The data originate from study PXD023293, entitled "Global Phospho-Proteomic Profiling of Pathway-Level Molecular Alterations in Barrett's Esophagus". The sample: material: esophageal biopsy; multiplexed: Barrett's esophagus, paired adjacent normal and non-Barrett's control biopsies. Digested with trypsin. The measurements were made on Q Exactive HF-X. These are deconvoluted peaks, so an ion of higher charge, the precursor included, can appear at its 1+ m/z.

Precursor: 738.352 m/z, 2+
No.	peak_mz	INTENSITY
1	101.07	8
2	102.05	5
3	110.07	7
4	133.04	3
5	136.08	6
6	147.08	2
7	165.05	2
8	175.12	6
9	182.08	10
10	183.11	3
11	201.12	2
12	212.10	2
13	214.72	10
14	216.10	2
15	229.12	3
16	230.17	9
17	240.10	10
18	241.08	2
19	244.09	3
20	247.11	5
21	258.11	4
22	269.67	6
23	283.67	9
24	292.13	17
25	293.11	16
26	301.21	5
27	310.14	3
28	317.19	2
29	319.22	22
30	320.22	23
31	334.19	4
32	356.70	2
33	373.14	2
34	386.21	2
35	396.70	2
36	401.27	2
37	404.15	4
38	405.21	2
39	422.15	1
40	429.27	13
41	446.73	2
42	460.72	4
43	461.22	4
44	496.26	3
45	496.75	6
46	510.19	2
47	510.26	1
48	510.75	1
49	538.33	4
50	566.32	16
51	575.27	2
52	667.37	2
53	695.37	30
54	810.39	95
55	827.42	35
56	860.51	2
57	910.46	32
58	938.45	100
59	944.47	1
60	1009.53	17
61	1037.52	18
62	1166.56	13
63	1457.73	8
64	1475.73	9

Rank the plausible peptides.
(+229.16)-AQHEDQVEQY
Confidence: confident
Other possibilities: none in contention

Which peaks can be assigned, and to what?
101.07 -> immonium Q, 102.05 -> immonium E, 110.07 -> immonium H, 136.08 -> immonium Y, 182.08 -> y1, 201.12 -> internal-VE-CO, 216.10 -> internal-DQ-CO, 229.12 -> internal-VE, 230.17 -> whole tag, 240.10 -> internal-EQ-H2O, 244.09 -> internal-DQ, 258.11 -> internal-EQ, 292.13 -> y2-H2O, 293.11 -> y2-NH3, 301.21 -> b1, 310.14 -> y2, 373.14 -> internal-EDQ, 396.70 -> b5-H2O^2, 401.27 -> a2, 422.15 -> y3-NH3, 429.27 -> b2, 460.72 -> b6-H2O^2, 461.22 -> b6-NH3^2, 510.19 -> internal-QHED, 510.26 -> b7-H2O^2, 510.75 -> b7-NH3^2, 538.33 -> a3, 566.32 -> b3, 575.27 -> b8-NH3^2, 667.37 -> a4, 695.37 -> b4, 810.39 -> b5, 910.46 -> a6, 938.45 -> b6, 1009.53 -> a7, 1037.52 -> b7, 1166.56 -> b8